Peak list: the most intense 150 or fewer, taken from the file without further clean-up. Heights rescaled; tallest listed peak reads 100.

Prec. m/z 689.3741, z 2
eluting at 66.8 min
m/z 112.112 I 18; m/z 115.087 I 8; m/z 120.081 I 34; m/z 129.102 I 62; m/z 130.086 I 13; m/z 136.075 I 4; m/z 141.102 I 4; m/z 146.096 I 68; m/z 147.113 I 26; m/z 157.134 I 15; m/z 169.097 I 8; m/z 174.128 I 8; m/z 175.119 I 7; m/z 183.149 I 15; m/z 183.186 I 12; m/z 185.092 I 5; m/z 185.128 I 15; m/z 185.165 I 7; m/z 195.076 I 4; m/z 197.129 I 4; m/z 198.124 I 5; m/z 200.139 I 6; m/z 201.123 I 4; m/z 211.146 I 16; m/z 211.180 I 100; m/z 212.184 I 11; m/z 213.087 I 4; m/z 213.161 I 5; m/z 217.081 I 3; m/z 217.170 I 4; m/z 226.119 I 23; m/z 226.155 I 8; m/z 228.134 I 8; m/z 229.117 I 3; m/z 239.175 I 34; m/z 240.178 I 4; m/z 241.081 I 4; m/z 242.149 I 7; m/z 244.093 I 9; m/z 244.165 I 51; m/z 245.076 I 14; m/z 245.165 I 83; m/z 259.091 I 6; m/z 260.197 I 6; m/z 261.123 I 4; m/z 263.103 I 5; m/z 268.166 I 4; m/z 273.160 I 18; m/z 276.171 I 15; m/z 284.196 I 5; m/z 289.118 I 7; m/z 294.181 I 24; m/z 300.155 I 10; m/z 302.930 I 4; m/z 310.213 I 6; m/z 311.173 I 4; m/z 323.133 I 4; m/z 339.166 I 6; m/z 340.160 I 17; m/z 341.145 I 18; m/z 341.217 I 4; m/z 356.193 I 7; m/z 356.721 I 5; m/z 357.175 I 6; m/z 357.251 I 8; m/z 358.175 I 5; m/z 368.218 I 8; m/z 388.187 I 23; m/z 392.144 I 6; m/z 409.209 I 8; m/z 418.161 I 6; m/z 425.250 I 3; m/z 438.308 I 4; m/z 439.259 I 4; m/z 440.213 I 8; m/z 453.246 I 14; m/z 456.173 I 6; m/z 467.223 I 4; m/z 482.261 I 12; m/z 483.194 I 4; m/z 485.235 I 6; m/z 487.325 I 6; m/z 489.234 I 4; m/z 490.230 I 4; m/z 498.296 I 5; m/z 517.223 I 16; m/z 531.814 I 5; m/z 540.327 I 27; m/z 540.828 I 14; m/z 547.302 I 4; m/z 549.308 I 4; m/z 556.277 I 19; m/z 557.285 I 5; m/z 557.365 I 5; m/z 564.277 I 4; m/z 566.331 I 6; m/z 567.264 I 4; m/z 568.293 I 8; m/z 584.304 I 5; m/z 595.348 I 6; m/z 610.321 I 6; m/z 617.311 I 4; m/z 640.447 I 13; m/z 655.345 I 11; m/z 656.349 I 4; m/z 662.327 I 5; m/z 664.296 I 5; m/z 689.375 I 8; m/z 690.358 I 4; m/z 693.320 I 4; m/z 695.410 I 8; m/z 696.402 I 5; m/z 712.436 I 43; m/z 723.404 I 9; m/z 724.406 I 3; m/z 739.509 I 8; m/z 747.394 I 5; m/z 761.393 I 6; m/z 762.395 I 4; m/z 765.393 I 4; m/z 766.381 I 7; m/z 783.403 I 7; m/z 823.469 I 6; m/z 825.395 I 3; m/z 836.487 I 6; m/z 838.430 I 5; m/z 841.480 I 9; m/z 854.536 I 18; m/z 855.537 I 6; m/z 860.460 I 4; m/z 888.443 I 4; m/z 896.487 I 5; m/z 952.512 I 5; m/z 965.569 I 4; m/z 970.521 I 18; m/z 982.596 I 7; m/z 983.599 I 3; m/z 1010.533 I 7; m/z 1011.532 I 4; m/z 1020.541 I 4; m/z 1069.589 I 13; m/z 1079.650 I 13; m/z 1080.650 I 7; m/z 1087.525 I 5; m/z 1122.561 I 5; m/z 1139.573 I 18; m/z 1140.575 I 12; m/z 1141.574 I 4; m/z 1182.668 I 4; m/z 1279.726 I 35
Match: [+26.0157]-IVENIQVFDFK
Estimated confidence: fairly confident, 90%
Theoretical neutral mass: 1376.7340 Da
Error: -0.3 ppm
Intensity explained: 34%
Bonds covered: 9 of 10
What each peak is: 211.180 = a2, 129.102 = y1-H2O, 120.081 = Imm-F, 239.175 = b2, 147.113 = y1, 294.181 = y2, 556.277 = y4, 1139.573 = y9, 112.112 = a1, 276.171 = y2-H2O, 130.086 = y1-NH3, 482.261 = b4, 1140.575 = y9 isotope, 655.345 = y5, 212.184 = a2 isotope, 723.404 = b6, 409.209 = y3, 689.375 = p^2+, 695.410 = a6, 368.218 = b3, 1010.533 = y8, 783.403 = y6, 356.193 = internal NIQ, 766.381 = y6-NH3, 357.175 = internal ENI, 339.166 = internal ENI-H2O, 595.348 = b5, 485.235 = internal ENIQ, 557.285 = y4 isotope, 952.512 = b8-NH3, 896.487 = y7, 240.178 = b2 isotope, 765.393 = y6-H2O, 656.349 = y5 isotope, 1011.532 = y8 isotope, 490.230 = internal QVFD, 341.217 = internal IQV, 1141.574 = y9 2nd isotope, 724.406 = b6 isotope

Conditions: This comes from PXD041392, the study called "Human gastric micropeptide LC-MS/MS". The analysed material came from Homo sapiens. Experimental condition: extract: 3-10 kDa ultrafiltration fraction. Proteins were subjected to digestion with trypsin. Tandem mass spectra were obtained on Orbitrap Fusion Lumos by means of HCD fragmentation.